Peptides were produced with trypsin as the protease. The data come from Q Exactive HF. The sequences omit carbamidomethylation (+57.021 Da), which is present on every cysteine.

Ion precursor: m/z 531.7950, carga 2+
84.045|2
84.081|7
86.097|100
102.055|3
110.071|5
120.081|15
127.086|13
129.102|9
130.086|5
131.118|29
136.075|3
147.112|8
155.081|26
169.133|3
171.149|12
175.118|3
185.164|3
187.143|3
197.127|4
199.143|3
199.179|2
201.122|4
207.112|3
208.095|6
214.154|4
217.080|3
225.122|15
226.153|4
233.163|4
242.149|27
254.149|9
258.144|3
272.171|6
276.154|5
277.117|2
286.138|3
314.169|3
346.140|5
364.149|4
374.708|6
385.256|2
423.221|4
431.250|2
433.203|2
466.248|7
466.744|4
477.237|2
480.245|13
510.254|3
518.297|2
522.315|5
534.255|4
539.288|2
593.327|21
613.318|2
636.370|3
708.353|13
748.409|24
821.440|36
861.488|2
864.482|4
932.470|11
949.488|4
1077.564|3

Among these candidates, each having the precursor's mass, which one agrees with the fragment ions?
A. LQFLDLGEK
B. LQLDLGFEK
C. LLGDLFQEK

The answer is LQLDLGFEK, option B. Matched b and y ions stand at 5 for A, 9 for B and 3 for C.

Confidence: high, 99%
Peaks accounted for:
- 84.045: imm. E-H2O
- 84.081: imm. K-NH3
- 86.097: imm. L/I
- 102.055: imm. E
- 120.081: imm. F
- 129.102: y1-H2O
- 130.086: y1-NH3
- 147.112: y1
- 214.154: a2
- 225.122: b2-NH3
- 242.149: b2
- 258.144: y2-H2O
- 276.154: y2
- 277.117: int FE
- 286.138: int DLG
- 423.221: y3
- 433.203: int DLGF
- 466.248: y8-H2O++
- 466.744: y8-NH3++
- 480.245: y4
- 593.327: y5
- 708.353: y6
- 821.440: y7
- 932.470: y8-NH3
- 949.488: y8